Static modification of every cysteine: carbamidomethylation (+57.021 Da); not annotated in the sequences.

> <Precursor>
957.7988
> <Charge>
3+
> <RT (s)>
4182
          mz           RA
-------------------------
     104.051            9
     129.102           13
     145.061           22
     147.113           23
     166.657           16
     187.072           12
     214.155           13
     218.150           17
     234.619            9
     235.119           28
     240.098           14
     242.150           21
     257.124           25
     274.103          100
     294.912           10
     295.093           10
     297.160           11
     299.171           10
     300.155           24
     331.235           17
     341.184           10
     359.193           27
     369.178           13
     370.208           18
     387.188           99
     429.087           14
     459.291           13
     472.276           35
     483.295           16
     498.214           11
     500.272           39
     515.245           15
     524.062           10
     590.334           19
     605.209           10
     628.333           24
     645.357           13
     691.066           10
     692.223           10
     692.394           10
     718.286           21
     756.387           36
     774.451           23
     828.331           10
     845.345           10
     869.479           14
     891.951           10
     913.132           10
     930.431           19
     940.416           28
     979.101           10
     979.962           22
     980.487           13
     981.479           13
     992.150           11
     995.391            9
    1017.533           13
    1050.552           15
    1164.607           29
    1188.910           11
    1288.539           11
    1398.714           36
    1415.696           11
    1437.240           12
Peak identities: 274.103 -> b3 | 387.188 -> b4 | 500.272 -> b5 | 756.387 -> b7 | 1398.714 -> y12 | 472.276 -> a5 | 1164.607 -> y10 | 235.119 -> int(PH) | 359.193 -> a4 | 257.124 -> int(QQ) | 300.155 -> int(GEL) | 628.333 -> b6 | 774.451 -> y7 | 147.113 -> y1 | 145.061 -> b2 | 242.150 -> int(LQ) | 590.334 -> y5 | 370.208 -> int(LQQ) | 218.150 -> y2 | 331.235 -> y3 | 483.295 -> int(LLQQ) | 869.479 -> b8 | 369.178 -> b4-H2O | 214.155 -> int(LQ-CO) | 129.102 -> y1-H2O | 1017.533 -> y9 | 459.291 -> y4 | 187.072 -> int(GE) | 299.171 -> int(QIG) | 104.051 -> imm. M
Call: SGELLQQIGESDTDPHFQDALMQLAK - 0.99
Mods: none | Precursor error: -0.4 ppm | Intensity explained: 65% | Backbone bonds with an ion: 16 of 25 | Neutral mass: 2870.375 Da

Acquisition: The sample was taken from Homo sapiens. Sample conditions: clinical group: histologically normal; time: adult; material: platelets; extract: basic reversed-phase peptide fractionation; method: basic reversed-phase fractionation, LTQ Orbitrap Velos; fraction: 12. The spectra were recorded with HCD fragmentation.